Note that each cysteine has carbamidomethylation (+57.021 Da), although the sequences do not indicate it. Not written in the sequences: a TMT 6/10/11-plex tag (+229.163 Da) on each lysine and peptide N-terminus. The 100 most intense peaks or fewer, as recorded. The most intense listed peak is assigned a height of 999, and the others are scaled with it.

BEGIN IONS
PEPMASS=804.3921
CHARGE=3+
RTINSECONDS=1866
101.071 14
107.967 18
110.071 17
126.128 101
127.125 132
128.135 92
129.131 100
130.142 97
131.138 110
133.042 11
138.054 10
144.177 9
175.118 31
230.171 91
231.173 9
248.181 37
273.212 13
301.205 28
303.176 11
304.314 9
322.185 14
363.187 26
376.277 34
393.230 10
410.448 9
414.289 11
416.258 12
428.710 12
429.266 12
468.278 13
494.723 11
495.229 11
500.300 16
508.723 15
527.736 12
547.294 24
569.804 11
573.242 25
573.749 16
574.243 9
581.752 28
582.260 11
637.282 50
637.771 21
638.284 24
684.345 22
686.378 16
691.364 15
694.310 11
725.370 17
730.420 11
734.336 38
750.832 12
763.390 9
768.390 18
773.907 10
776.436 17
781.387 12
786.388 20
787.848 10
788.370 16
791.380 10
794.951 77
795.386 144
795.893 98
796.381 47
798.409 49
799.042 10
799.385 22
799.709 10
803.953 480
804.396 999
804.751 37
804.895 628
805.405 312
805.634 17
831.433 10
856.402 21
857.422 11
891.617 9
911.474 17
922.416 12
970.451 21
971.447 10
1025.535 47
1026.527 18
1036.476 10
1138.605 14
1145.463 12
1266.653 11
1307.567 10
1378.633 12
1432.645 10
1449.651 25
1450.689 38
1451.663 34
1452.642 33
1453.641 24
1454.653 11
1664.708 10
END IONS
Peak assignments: 175.12 = y1+; 303.18 = y2+; 416.26 = y3+; 547.29 = y4+; 684.35 = y5+; 798.41 = y6+; 911.47 = y7+; 1025.54 = y8+; 1138.61 = y9+; 569.80 = y9++; 1266.65 = y10+; 694.31 = y16+++; 468.28 = b2+; 725.37 = b4+; 363.19 = b4++; 856.40 = b5+; 428.71 = b5++; 508.72 = b6++; 1145.46 = b7+; 573.24 = b7++; 637.28 = b8++; 750.83 = b10++; 781.39 = y6-NH3+; 101.07 = imm. Q; 110.07 = imm. H; 133.04 = imm. C(cam); 126.13 = tag reporter; 127.13 = tag reporter; 128.14 = tag reporter; 129.13 = tag reporter; 130.14 = tag reporter; 131.14 = tag reporter; 573.75 = b7++ isotope
Possible peptides:
- THQEMCEQLNINHMIQR - 99%
Molecular formula: C96[13C]4H164N31[15N]O31S3 | Explained intensity: 23% | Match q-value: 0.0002 | Protein: Ubiquitin conjugation factor E4 A (Ube4a, Q6P7A2) | Protein's organism: Rattus norvegicus | Observed mass: 2410.154 Da

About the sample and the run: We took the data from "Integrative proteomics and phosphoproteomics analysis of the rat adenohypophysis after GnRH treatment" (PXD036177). This sample is of Rattus norvegicus origin. Experimental condition: material: adenohypophysis; multiplexed conditions: negative control and GnRH (gonadorelin) treated. The enzyme used for digestion was trypsin. The instrument in this experiment was Q Exactive HF; ions were fragmented by HCD.